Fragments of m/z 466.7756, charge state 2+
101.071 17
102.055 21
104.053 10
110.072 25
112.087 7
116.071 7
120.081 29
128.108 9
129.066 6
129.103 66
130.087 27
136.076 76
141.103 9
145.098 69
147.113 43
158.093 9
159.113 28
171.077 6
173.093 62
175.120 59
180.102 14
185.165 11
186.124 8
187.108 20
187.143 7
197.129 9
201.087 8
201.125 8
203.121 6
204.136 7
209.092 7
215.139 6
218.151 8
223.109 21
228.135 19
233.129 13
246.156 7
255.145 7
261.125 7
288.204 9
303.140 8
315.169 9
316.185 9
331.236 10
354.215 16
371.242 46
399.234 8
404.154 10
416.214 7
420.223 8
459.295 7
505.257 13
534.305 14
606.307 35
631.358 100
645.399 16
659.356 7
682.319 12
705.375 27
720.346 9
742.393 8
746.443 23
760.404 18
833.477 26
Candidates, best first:
#1 VSTSVQIAK, 99%
Mods: none
Monoisotopic mass: 931.5338 Da
Intensity explained: 24%
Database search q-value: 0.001
From protein: EN protein binding/engrailed nuclear homeoprotein-regulated protein (692810, Q2F6A2)
Protein positions: 38-46
Protein's organism: Bombyx mori
Neutral mass: 931.537 Da
Residues the ladder does not order: S4-V5
Identified fragments: immonium Q 101.071; y1-H2O 129.103; y1-NH3 130.087; y1 147.113; a2 159.113; b2 187.108; y2-NH3 201.125; y2 218.151; y3 331.236; y4 459.295; y6 645.399; y7 746.443; y8 833.477

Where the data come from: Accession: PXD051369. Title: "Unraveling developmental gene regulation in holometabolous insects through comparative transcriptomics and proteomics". Origin (species): Bombyx mori. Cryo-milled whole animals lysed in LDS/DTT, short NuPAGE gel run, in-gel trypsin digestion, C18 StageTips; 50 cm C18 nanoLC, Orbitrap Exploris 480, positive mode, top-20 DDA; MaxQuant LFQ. Recorded for this sample: material: whole animal; time: pupa, day 3 post-pupation; stage: pupa. The protease here was trypsin. Which instrument and fragmentation? Orbitrap Exploris 480 and HCD.